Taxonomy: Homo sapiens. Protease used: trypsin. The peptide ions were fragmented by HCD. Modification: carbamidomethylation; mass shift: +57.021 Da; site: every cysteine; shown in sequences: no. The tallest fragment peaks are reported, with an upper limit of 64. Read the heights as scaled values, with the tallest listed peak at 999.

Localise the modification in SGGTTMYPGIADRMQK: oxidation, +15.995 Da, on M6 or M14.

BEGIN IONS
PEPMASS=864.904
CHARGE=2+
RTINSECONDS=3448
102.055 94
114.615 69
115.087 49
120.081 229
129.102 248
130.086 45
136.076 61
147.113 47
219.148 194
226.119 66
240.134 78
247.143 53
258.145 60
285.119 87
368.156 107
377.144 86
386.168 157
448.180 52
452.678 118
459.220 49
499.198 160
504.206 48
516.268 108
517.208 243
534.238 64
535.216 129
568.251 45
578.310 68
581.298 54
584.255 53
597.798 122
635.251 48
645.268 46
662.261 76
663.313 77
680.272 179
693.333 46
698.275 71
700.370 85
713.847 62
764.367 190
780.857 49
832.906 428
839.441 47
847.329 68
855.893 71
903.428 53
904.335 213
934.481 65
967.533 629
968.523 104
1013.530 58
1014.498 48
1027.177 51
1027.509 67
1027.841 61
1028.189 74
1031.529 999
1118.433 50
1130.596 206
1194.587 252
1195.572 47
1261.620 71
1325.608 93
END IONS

Fits M14, not M6: b6 at 535.216, y9 at 1031.529 and y10 at 1194.587. The site of modification is M14; the peptide is SGGTTMYPGIADRM(+15.99)QK.

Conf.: 0.99
Interpreted peaks: 147.113 [y1] | 578.310 [y4] | 693.333 [y5] | 764.367 [y6] | 934.481 [y8] | 1031.529 [y9] | 516.268 [y9(2+)] | 1194.587 [y10] | 597.798 [y10(2+)] | 1325.608 [y11] | 663.313 [y11(2+)] | 713.847 [y12(2+)] | 535.216 [b6] | 698.275 [b7] | 129.102 [y1-18] | 130.086 [y1-17] | 258.145 [y2-17] | 700.370 [y6-64] | 459.220 [y8-17(2+)] | 967.533 [y9-64] | 1013.530 [y9-18] | 1014.498 [y9-17] | 1130.596 [y10-64] | 285.119 [b4-18] | 386.168 [b5-18] | 517.208 [b6-18] | 680.272 [b7-18] | 832.906 [parent-64(2+)] | 855.893 [parent-18(2+)] | 136.076 [immonium Y]